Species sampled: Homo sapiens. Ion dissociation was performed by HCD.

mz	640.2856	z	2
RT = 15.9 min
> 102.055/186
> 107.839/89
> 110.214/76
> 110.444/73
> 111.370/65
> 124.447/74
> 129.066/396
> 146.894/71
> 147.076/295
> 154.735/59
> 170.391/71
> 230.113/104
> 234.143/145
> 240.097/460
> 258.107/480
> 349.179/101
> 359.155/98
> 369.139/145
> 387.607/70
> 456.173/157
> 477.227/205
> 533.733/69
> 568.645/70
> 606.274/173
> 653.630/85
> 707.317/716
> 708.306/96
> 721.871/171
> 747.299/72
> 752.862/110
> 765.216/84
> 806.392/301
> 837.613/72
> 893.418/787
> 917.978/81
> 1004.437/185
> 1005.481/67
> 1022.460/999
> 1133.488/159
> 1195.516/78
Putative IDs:
1. (ac)-SQESVTEQDSK (very strong, 99%)
Modified residues: acetylation on the N-terminus
Calculated monoisotopic mass: 1278.5576 Da
Mass error: -0.7 ppm
Cleavages seen: 7 of 10
Measured neutral mass: 1278.557 Da
What each peak is:
| m/z | ion |
|---|---|
| 1022.460 | y9 |
| 893.418 | y8 |
| 707.317 | y6 |
| 258.107 | b2 |
| 240.097 | b2-H2O |
| 806.392 | y7 |
| 477.227 | y4 |
| 102.055 | a1 |
| 1004.437 | y9-H2O |
| 606.274 | y5 |
| 1133.488 | y10-NH3 |
| 456.173 | b4-H2O |
| 234.143 | y2 |
| 369.139 | b3-H2O |
| 230.113 | a2 |
| 359.155 | a3 |